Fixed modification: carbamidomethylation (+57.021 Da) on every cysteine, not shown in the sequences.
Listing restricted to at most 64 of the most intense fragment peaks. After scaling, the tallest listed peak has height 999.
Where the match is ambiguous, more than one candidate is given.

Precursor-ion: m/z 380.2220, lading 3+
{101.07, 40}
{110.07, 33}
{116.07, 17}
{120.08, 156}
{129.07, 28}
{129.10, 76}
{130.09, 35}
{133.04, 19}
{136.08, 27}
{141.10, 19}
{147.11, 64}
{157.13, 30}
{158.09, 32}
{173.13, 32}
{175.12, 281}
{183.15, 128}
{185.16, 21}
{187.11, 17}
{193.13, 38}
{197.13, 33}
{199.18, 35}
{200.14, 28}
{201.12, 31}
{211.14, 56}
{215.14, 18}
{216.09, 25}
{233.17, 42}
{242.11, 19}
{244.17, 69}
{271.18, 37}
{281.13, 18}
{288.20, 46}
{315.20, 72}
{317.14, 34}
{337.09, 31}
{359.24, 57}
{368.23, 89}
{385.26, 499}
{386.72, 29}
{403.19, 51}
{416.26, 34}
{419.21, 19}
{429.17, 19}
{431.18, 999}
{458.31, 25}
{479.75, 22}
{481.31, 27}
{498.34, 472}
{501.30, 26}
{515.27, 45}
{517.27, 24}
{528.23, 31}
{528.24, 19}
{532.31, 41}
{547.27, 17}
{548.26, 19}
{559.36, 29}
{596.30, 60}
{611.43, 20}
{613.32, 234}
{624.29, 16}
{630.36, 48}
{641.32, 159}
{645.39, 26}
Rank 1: RCNPIIPLR
Estimated probability: 0.99
PTMs: only the fixed ones | Elemental formula: C49H87N17O12S | Theoretical neutral mass: 1137.6441 Da | Precursor mass error: +0.1 ppm | Intensity explained: 68% | Bond coverage: 7 of 8 | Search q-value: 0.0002 | Precursor neutral mass: 1137.644 Da | Residues the ladder does not order: R1-C2
Interpreted peaks: 175.12 = y1, 288.20 = y2, 385.26 = y3, 193.13 = y3^2, 498.34 = y4, 611.43 = y5, 317.14 = b2, 431.18 = b3, 216.09 = b3^2, 528.23 = b4, 641.32 = b5, 158.09 = y1-NH3, 271.18 = y2-NH3, 368.23 = y3-NH3, 481.31 = y4-NH3, 624.29 = b5-NH3, 403.19 = a3, 613.32 = a5, 183.15 = internal PI-CO, 211.14 = internal PI, 133.04 = C(cam) immonium

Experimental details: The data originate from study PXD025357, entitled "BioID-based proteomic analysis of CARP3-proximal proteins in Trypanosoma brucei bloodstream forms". Biological source: Trypanosoma brucei. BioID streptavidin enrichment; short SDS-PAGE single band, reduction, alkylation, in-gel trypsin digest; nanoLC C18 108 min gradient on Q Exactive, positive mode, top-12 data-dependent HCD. The sample: material: cells; time: bloodstream form. Protein cleavage by trypsin. MS/MS acquired on Q Exactive. Processing: isotope clusters collapsed and converted to charge 1; other peaks left as measured.